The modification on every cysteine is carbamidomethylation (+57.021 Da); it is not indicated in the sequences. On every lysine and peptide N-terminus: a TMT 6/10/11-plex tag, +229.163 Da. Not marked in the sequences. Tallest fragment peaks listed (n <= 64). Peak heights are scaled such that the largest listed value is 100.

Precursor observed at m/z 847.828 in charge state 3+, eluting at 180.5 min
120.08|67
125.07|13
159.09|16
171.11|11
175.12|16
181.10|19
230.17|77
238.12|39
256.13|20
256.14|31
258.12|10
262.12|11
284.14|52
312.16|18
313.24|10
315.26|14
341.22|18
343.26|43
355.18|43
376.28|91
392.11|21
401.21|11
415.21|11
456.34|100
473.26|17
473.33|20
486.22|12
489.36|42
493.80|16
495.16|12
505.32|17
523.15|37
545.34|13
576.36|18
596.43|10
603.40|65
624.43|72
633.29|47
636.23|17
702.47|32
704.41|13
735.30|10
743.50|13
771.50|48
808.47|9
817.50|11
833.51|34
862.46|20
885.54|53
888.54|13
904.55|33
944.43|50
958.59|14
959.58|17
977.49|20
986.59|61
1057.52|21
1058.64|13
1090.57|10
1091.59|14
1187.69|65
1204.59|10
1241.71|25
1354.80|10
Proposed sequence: LLPAFNTPTGIPWAMVNLK (secure)
Mods: only the fixed ones
Elemental formula: C115[13C]8H195N25[15N]2O28S
Calculated mass: 2540.4595 Da
Matched intensity: 68%
From protein: Mannosyl-oligosaccharide 1,2-alpha-mannosidase IB (MAN1A2, O60476)
Order not fixed by the main ion series: P3-A4, P8-G10, P12-W13
Annotation: 120.08 immonium F; 159.09 immonium W; 171.11 internal GI; 230.17 tag ion; 238.12 internal PTG-H2O; 256.13 internal PTG; 256.14 internal PW-CO; 258.12 internal WA; 262.12 internal FN; 284.14 internal PW; 315.26 a1; 343.26 b1; 355.18 internal PWA; 376.28 y1; 456.34 b2; 486.22 internal PWAM; 489.36 y2; 596.43 a4; 603.40 y3; 624.43 b4; 702.47 y4; 743.50 a5; 771.50 b5; 833.51 y5; 885.54 b6; 904.55 y6; 958.59 a7; 986.59 b7; 1187.69 y8; 1241.71 b10; 1354.80 b11

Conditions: In terms of species, the sample is from Homo sapiens. Experimental condition: material: lung tissue; clinical group: never-smoker lung adenocarcinoma without EGFR or ALK alteration; extract: tryptic peptides, high-pH reversed-phase fraction, global proteome; fraction: 12. Cleavage enzyme: trypsin. Note that the data were acquired on Q Exactive with HCD fragmentation.